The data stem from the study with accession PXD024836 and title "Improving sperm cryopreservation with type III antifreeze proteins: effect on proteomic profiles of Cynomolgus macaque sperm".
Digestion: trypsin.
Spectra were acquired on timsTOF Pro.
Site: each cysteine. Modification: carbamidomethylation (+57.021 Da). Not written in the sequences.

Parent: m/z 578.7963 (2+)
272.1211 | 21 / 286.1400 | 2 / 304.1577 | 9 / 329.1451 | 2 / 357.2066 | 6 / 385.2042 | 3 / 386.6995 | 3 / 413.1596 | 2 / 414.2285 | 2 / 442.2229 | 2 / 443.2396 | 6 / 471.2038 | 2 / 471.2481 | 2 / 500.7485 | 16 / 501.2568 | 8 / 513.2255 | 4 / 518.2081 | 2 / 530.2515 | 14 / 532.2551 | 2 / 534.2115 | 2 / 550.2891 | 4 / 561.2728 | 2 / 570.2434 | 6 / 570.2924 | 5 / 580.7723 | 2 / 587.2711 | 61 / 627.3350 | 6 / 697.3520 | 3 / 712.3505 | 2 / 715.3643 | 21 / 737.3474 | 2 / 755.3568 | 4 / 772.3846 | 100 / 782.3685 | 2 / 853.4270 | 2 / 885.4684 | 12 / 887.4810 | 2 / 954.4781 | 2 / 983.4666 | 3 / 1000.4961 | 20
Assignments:
* 304.1577 = y2 +ER
* 530.2515 = y4 +PE
* 587.2711 = y5 +G
* 715.3643 = y6 +K
* 772.3846 = y7 +G
* 386.6995 = y7++
* 885.4684 = y8 +I
* 443.2396 = y8++
* 1000.4961 = y9 +D
* 500.7485 = y9++
* 550.2891 = y10++ +V
* 272.1211 = b3 +GVD
* 385.2042 = b4 +I
* 442.2229 = b5 +G
* 627.3350 = b7 +KG
* 853.4270 = b9 +PE
* 513.2255 = y4-NH3
* 570.2434 = y5-NH3
* 697.3520 = y6-H2O
* 755.3568 = y7-NH3
* 983.4666 = y9-NH3
* 357.2066 = a4
* 414.2285 = a5
* 413.1596 = internal-GPEE
Peptide: GVDIGKGPEER [high, 99%]
Modifications: none; Chemical formula: C48H81N15O18; Calculated mass: 1155.5884 Da; Precursor mass error: -8.9 ppm; Bond coverage: 8 of 10; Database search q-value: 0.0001; Order taken from the database: P8-E9, E10-R11